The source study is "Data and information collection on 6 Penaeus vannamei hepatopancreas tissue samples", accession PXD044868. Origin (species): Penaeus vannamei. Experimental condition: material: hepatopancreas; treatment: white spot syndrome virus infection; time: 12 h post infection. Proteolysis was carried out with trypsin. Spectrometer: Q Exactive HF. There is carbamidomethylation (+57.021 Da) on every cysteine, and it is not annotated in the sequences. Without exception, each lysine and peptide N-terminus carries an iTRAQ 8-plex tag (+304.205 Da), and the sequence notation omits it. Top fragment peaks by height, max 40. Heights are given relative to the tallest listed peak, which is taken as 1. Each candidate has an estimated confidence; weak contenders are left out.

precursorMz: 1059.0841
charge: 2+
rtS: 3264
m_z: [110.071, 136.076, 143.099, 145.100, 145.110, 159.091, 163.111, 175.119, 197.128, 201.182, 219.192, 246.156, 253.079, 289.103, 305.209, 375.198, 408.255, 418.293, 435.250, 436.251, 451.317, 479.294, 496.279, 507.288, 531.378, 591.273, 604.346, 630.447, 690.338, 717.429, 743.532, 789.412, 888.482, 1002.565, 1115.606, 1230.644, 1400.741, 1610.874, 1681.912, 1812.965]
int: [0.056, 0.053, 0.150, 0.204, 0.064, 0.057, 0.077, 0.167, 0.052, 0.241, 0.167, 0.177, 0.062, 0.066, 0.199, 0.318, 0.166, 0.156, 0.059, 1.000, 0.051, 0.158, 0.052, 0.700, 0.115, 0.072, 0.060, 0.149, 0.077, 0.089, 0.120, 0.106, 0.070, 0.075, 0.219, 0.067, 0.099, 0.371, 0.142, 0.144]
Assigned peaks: {"y1": 175.119, "y2": 246.156, "y3": 375.198, "a1": 408.255, "b1": 436.251, "a2": 479.294, "int PLGLD": 496.279, "b2": 507.288, "y5": 591.273, "b3": 604.346, "y6": 690.338, "b4": 717.429, "y7": 789.412, "y8": 888.482, "b7": 1002.565, "y10": 1115.606, "y11": 1230.644, "y13": 1400.741, "y15": 1610.874, "y16": 1681.912}
Hits:
1. MAPLGLDNLVVVTDEAR, 99%
Chemical formula: C85[13C]7H157N24[15N]O29S
Monoisotopic mass: 2116.1505 Da
Bonds covered: 13 of 16
Stretches of unproven order: G5-L6, N8-L9, T13-D14